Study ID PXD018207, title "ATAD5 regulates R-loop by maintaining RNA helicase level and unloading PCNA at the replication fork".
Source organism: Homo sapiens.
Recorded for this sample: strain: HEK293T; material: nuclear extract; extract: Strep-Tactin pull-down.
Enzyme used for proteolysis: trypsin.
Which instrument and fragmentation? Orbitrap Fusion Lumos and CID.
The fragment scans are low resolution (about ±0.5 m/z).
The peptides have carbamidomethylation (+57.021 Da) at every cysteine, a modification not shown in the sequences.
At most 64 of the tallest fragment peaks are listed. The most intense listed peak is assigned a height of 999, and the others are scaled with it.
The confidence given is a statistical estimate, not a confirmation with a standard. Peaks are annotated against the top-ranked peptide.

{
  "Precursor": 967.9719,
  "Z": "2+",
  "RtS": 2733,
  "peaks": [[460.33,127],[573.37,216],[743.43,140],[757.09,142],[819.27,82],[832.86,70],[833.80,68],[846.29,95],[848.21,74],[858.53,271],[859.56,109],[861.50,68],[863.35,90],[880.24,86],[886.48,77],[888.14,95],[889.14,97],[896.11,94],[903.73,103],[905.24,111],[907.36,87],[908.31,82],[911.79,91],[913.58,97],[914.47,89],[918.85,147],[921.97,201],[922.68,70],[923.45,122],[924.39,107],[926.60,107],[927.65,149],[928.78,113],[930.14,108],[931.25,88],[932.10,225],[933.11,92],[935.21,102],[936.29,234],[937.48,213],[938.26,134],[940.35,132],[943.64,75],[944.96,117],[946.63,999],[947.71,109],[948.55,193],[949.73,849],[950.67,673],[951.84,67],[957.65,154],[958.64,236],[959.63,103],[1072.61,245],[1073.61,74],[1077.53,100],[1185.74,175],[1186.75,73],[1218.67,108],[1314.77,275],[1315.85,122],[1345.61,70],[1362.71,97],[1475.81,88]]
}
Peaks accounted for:
460.33,y4
573.37,y5
743.43,y7
858.53,y8
957.65,y9
1072.61,y10
1185.74,y11
1314.77,y12
863.35,b7
1077.53,b9
1362.71,b12
1475.81,b13
846.29,b7-17
1345.61,b12-17
859.56,y8 isotope
1073.61,y10 isotope
1186.75,y11 isotope
1315.85,y12 isotope
Best candidate: M[Oxidation]DNSR[Deamidated]ELDVDGIIAEIK
Reliability: good
Runners-up: nothing close
Formula: C80H135N21O32S | Theoretical neutral mass: 1933.9303 Da | Cleavages seen: 8 of 16 | From protein: Keratin, type II cuticular Hb2 (KRT82, Q9NSB4) | Protein's organism: Homo sapiens | Observed mass: 1933.929 Da